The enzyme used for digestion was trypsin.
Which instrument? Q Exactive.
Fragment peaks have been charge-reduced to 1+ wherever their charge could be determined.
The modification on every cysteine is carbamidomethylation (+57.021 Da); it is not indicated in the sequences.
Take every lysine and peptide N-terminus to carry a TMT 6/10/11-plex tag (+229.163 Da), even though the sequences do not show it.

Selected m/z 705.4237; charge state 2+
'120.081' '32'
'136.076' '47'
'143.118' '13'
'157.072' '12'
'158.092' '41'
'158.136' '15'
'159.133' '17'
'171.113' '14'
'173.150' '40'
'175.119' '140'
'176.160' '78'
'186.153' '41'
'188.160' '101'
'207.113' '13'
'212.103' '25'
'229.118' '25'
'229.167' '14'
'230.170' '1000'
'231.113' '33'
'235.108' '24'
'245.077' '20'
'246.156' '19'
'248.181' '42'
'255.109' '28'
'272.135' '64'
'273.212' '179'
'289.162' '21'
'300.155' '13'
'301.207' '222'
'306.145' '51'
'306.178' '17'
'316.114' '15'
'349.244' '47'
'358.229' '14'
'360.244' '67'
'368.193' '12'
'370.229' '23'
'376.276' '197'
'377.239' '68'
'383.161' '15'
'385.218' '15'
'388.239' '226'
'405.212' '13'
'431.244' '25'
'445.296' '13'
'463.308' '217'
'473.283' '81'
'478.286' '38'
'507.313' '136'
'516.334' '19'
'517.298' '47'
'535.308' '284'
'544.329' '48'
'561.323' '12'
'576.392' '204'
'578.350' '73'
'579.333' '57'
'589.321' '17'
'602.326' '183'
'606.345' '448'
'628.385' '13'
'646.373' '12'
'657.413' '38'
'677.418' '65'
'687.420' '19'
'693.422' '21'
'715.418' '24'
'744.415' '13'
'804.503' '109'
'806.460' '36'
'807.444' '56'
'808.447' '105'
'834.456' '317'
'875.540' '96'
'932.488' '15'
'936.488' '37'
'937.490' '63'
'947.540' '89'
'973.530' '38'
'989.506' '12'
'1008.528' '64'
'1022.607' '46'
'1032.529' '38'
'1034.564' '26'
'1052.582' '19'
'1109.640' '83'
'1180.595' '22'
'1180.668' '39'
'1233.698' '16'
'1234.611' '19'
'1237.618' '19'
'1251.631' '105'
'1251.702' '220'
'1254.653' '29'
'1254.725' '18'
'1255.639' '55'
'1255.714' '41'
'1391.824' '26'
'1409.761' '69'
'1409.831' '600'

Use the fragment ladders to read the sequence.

The precursor sits at m/z 705.4237 with charge 2+, so the neutral mass is 1408.833 Da.

y ions: C-terminus first, starting mass water plus a proton (19.018):
y1 376.276: +357.258 = K(+229.16)
y2 463.308: +87.032 = S
y3 576.392: +113.084 = L/I
y5 804.503: +228.111 = a gap (could be D + L/I, or E + V, or M + P, in either order)
y6 875.540: +71.037 = A
y7 1022.607: +147.067 = F
y8 1109.640: +87.033 = S
Whole peptide (MH+) minus the last y ion: 300.20 = A with the terminal +229.16

b ions: N-terminus first, starting mass one proton (1.007):
b1 301.207: +300.200 = A with the terminal +229.16
b2 388.239: +87.032 = S
b3 535.308: +147.069 = F
b4 606.345: +71.037 = A
b6 834.456: +228.111 = a gap (could be D + L/I, or E + V, or M + P, in either order)
b7 947.540: +113.084 = L/I
b8 1034.564: +87.024 = S
Beyond the last b ion, up to the whole peptide (MH+, less water): 357.27 = K(+229.16)

These singly charged ions give only part of the sequence: ASFA<228.111>LSK. Mass does not tell L from I, so L stands for either.

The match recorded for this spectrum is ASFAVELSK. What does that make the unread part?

228.111 = VE (calculated 228.111)
Its calculated mass is 1408.833 Da, and the precursor gives 1408.833.

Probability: 99%
Marked peaks: Imm-F = 120.081, cleaved tag = 230.170, a1+ = 273.212, AVE internal = 300.155, b1+ = 301.207, SFA internal = 306.145, a2+ = 360.244, b2-H2O+ = 370.229, y1+ = 376.276, b2+ = 388.239, SFAV internal = 405.212, y2-H2O+ = 445.296, y2+ = 463.308, a3+ = 507.313, b3-H2O+ = 517.298, b3+ = 535.308, y3+ = 576.392, a4+ = 578.350, b4+ = 606.345, y4-H2O+ = 687.420, y5+ = 804.503, a6+ = 806.460, b6+ = 834.456, y6+ = 875.540, b7+ = 947.540, y7+ = 1022.607, b8+ = 1034.564, y8+ = 1109.640, parent+ = 1409.831